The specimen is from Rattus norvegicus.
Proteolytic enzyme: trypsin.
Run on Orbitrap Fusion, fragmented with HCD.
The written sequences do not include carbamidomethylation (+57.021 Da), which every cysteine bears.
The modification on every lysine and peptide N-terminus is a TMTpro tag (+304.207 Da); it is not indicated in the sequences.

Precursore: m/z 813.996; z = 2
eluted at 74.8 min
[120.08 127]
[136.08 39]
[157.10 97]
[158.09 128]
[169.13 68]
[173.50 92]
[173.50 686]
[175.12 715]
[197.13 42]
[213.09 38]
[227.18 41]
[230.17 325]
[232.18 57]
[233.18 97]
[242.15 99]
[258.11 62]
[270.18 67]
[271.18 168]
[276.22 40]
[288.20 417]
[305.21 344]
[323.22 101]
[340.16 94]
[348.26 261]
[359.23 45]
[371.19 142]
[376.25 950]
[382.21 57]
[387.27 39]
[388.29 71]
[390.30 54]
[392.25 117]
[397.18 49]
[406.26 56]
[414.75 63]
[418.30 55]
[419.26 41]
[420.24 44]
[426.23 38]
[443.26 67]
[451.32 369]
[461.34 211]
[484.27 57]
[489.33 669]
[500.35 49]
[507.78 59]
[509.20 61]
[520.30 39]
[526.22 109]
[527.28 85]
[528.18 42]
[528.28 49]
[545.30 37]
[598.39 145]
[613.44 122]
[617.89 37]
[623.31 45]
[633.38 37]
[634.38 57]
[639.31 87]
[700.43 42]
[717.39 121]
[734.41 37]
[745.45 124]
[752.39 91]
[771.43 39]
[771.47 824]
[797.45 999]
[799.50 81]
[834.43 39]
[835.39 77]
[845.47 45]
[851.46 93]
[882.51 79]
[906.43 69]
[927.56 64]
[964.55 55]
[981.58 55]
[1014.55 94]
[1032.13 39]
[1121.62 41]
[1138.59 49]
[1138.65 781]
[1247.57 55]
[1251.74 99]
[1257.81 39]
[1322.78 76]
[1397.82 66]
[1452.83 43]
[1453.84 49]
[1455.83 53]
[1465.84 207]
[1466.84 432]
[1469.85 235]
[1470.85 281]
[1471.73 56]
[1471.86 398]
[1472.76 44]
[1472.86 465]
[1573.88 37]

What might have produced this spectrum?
{"AIPNQGEILVIR": 0.99}

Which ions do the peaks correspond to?
158.09: y1-NH3 | 175.12: y1 | 271.18: y2-NH3 | 288.20: y2 | 305.21: intact tag | 340.16: internal-PNQ | 348.26: a1 | 376.25: b1 | 387.27: y3 | 397.18: internal-PNQG | 461.34: a2 | 489.33: b2 | 500.35: y4 | 526.22: internal-PNQGE | 613.44: y5 | 639.31: internal-PNQGEI | 700.43: b4 | 799.50: y7 | 927.56: y8 | 1014.55: b7 | 1121.62: y10-NH3 | 1138.65: y10 | 1251.74: y11

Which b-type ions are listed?
b1, b2, b4 and b7.

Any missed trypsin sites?
None.

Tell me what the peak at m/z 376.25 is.
Peak m/z 376.25 -> b1: the first residue (A), charge 1+.